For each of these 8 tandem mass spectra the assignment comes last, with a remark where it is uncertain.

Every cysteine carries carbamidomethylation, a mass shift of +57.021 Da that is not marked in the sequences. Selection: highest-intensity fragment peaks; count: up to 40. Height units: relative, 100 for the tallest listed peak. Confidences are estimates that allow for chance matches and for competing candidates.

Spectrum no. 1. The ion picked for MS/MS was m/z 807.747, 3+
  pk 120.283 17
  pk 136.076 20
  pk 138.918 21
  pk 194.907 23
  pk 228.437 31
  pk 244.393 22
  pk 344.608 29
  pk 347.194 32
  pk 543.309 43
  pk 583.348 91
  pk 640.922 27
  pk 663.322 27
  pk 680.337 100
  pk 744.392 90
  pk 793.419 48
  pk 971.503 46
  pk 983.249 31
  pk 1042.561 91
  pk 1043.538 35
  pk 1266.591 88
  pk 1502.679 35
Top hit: NHLTDVLSQEEIANLSNPVAEK
Confidence: 0.90
Matched intensity: 60%
Annotated peaks: 347.19: y3, 543.31: y5, 663.32: b6-NH3, 680.34: b6, 744.39: y7, 793.42: b7, 971.50: y9, 1042.56: y10, 1266.59: b11

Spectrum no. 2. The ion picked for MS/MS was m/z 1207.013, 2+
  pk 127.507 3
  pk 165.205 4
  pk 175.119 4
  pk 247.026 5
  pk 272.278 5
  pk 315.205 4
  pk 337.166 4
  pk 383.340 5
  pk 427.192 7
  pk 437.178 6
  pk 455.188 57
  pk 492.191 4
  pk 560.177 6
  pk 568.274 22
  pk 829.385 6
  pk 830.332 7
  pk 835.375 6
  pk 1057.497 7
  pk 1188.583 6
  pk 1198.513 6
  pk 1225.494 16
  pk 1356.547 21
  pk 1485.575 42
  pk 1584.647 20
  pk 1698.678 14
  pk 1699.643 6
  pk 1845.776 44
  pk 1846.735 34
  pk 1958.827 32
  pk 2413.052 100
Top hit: [+42.0106]-SSTHIFNVEMTCEGCSGAVER
Confidence: 0.90
Matched intensity: 62%
Annotated peaks: 175.12: y1, 427.19: a4, 437.18: b4-H2O, 455.19: b4, 568.27: b5, 829.39: b7, 835.38: y8, 1057.50: b9, 1198.51: precursor-NH3^2, 1225.49: y11, 1356.55: y12, 1485.58: y13, 1584.65: y14, 1698.68: y15, 1845.78: y16, 1958.83: y17

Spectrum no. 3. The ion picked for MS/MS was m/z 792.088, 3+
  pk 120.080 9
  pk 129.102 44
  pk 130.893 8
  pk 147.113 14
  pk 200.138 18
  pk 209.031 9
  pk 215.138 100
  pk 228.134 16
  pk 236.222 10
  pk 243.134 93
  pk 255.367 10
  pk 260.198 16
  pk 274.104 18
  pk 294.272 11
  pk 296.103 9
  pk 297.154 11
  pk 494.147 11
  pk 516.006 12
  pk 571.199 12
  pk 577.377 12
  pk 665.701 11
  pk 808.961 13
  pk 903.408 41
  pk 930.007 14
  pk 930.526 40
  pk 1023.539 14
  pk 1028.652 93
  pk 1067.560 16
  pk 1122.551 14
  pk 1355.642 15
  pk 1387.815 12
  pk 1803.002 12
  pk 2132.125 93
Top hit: LESGEIENDGSSKPILQFVAIK
Confidence: 0.90
Matched intensity: 66%
Annotated peaks: 120.08: Imm-F, 129.10: y1-H2O, 147.11: y1, 215.14: a2, 243.13: b2, 260.20: y2, 274.10: int. ESG, 577.38: y5, 808.96: y15^2, 930.01: y17^2, 1028.65: y9, 1122.55: y21-NH3^2, 1387.82: y13, 2132.13: y20

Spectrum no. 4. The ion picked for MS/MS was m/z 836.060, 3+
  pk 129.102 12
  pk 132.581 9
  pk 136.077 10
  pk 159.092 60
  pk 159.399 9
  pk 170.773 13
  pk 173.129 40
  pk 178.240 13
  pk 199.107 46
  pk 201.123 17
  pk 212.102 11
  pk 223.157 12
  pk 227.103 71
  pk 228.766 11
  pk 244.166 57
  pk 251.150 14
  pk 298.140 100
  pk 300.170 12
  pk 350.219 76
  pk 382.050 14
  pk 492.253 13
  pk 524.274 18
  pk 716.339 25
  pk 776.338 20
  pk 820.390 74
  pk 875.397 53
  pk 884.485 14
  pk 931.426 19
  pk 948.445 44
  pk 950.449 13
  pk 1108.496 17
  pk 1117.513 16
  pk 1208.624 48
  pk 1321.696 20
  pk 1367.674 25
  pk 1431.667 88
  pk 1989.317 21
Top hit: SLPEAVM[+15.9949]TMVPEAWQNDVTM[+15.9949]PK
Confidence: 0.60
Alternatives: SLPEAVMTM[+15.9949]VPEAWQNDVTM[+15.9949]PK (prob. 0.25)
Annotated peaks (best match): 129.10: y1-H2O, 159.09: Imm-W, 173.13: a2, 201.12: b2, 244.17: y2, 298.14: int. PEA, 492.25: y4, 716.34: y12^2, 820.39: y7, 931.43: y8-NH3, 948.45: y8, 1117.51: y9-NH3, 1431.67: y12

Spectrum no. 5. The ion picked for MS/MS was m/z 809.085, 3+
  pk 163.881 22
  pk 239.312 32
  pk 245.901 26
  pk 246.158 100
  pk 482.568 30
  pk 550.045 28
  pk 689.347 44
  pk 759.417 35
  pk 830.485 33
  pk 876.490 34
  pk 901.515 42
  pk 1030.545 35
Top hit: HGLPATLSVMSETAEATAALLDAR
Confidence: 0.60
Alternatives: something unlisted (prob. 0.40)
Annotated peaks: 246.16: y2, 689.35: b14-H2O^2, 759.42: b8-H2O, 830.49: y8, 876.49: b9, 901.52: y9, 1030.55: y10

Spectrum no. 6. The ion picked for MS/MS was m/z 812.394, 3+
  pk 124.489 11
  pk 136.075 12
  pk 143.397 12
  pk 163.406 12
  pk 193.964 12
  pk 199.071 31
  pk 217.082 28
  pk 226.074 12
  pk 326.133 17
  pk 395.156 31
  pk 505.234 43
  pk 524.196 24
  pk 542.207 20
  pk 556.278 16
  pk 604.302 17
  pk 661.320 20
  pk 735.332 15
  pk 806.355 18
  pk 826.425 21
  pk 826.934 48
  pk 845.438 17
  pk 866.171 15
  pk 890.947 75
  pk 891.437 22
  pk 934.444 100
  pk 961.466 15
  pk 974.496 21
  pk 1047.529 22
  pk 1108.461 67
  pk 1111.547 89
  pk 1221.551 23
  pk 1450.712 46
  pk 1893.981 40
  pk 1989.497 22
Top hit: [-17.0265]-QDVSELEALQEVHEQLVESNR
Confidence: 0.90
Matched intensity: 56%
Annotated peaks: 199.07: a2, 217.08: int. SE, 326.13: b3, 395.16: b4-H2O, 505.23: y4, 524.20: b5-H2O, 542.21: b5, 556.28: y9^2, 604.30: y5, 661.32: y11-H2O^2, 826.43: y14^2, 845.44: y7, 890.95: y15^2, 974.50: y8, 1111.55: y9, 1450.71: y12-NH3, 1893.98: y16

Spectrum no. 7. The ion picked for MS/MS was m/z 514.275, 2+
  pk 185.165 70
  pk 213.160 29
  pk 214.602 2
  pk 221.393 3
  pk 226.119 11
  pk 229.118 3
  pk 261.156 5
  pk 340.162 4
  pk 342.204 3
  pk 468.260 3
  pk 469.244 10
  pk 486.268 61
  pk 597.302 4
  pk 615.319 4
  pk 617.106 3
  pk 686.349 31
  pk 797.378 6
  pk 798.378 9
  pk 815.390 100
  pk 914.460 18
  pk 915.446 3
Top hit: IVEAEPQNK
Confidence: 0.99
Matched intensity: 94%
Annotated peaks: 185.17: a2, 213.16: b2, 226.12: int. PQ, 229.12: int. VE, 261.16: y2, 340.16: int. PQN, 342.20: b3, 468.26: y4-H2O, 469.24: y4-NH3, 486.27: y4, 597.30: y5-H2O, 686.35: y6, 797.38: y7-H2O, 815.39: y7, 914.46: y8

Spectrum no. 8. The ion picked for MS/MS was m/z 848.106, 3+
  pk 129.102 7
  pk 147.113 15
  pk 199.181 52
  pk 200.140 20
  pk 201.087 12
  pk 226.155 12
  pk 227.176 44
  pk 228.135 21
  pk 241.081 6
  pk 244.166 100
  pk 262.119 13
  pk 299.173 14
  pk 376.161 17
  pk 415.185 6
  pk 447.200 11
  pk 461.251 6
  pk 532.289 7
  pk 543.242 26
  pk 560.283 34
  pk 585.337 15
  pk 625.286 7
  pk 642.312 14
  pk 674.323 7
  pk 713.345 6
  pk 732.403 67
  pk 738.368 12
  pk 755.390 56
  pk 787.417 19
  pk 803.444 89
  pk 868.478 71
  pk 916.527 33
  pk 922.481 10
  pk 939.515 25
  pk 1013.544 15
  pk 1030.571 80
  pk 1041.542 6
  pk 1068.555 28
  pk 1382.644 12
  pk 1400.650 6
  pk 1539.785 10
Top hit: IIVGEENIAEEDSINLAFNNIPK
Confidence: 0.99
Matched intensity: 85%
Annotated peaks: 129.10: y1-H2O, 147.11: y1, 199.18: a2, 200.14: int. NI-CO, 201.09: int. AE, 226.16: y2-H2O, 227.18: b2, 228.14: int. NI, 244.17: y2, 262.12: int. FN, 299.17: int. NIA, 376.16: int. FNN, 415.19: int. VGEE, 447.20: int. AFNN, 585.34: y5, 732.40: y6, 738.37: b7-NH3, 755.39: b7, 803.44: y7, 868.48: b8, 916.53: y8, 922.48: b9-NH3, 939.52: b9, 1013.54: y9-NH3, 1030.57: y9, 1068.56: b10, 1382.64: b13-NH3

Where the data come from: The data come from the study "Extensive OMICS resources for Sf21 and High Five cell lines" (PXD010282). Species listed for the study: Spodoptera frugiperda and Trichoplusia ni. Proteolytic enzyme: trypsin. Fragment m/z values are singly charged equivalents where a charge could be assigned, and as recorded otherwise.